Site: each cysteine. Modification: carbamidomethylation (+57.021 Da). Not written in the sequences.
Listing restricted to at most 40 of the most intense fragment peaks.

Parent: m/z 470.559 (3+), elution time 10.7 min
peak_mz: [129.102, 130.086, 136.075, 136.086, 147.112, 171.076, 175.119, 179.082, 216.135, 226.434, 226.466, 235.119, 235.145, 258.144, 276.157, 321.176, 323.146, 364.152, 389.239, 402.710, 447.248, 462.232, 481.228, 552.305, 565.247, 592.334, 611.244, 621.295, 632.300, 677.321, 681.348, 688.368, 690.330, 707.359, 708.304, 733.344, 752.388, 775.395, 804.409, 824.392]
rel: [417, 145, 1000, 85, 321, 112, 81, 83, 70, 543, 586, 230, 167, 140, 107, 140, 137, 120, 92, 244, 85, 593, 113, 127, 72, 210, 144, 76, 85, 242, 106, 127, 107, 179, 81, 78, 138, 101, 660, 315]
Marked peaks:
| m/z | ion |
|---|---|
| 147.112 | y1+ +K |
| 276.157 | y2+ +E |
| 389.239 | y3+ +I |
| 552.305 | y4+ +Y |
| 681.348 | y5+ +E |
| 752.388 | y6+ +A |
| 129.102 | y1-H2O+ |
| 130.086 | y1-NH3+ |
| 258.144 | y2-H2O+ |
| 364.152 | int. AEY |
| 136.075 | Imm-Y |
What it could be:
#1 AAQNSGEAEYIEK (probable)
Explained intensity: 32%
Taxon: Homo sapiens
Neutral mass: 1408.655 Da

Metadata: The sample was prepared from Homo sapiens. The sample: material: decellularized placental extracellular matrix. The digest was prepared with trypsin. MS used: Orbitrap Exploris 480.